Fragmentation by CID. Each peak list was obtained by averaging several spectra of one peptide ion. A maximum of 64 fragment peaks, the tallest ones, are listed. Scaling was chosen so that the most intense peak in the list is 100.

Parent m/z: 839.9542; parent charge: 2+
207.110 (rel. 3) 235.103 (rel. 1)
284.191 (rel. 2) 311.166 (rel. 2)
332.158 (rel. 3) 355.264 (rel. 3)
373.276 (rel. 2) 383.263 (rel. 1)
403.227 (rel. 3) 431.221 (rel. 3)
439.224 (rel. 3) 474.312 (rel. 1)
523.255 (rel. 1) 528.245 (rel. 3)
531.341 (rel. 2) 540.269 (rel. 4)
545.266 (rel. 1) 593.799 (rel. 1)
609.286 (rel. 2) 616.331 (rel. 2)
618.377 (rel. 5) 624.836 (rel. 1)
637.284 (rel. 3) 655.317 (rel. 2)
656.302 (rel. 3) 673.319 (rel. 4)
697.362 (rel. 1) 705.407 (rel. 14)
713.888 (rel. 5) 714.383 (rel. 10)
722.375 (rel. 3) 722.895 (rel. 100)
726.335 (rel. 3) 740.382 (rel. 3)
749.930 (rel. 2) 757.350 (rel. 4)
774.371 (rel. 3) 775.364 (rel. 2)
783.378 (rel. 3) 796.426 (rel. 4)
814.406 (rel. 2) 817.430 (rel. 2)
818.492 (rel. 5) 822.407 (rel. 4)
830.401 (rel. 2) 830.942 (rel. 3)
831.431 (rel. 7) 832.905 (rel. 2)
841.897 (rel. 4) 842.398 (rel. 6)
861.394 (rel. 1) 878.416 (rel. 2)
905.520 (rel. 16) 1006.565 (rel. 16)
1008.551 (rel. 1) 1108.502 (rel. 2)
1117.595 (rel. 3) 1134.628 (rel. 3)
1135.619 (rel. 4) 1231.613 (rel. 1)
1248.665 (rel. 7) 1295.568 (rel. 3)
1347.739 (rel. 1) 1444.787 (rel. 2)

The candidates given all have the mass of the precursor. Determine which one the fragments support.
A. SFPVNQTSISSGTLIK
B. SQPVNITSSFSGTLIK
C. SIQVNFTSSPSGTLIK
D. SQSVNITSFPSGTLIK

A (SFPVNQTSISSGTLIK). Matched b and y ion counts: 22 for A, 6 for B, 5 for C and 6 for D.

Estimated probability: 99%
Identified fragments:
207.110 → a2
235.103 → b2
311.166 → internal PVN
332.158 → b3
355.264 → y3-H2O
373.276 → y3
403.227 → a4
431.221 → b4
439.224 → internal PVNQ
474.312 → y4
528.245 → b5-NH3
531.341 → y5
540.269 → internal PVNQT
545.266 → b5
616.331 → y12-NH3^2+
618.377 → y6
624.836 → y12^2+
655.317 → b6-H2O
656.302 → b6-NH3
673.319 → b6
705.407 → y7
713.888 → y14-H2O^2+
714.383 → y14-NH3^2+
722.895 → y14^2+
757.350 → b7-NH3
774.371 → b7
775.364 → b7 iso1
796.426 → y15^2+
818.492 → y8
830.942 → precursor-H2O^2+
831.431 → precursor-NH3^2+
861.394 → b8
905.520 → y9
1006.565 → y10
1117.595 → y11-NH3
1134.628 → y11
1135.619 → y11 iso1
1231.613 → y12-NH3
1248.665 → y12
1347.739 → y13
1444.787 → y14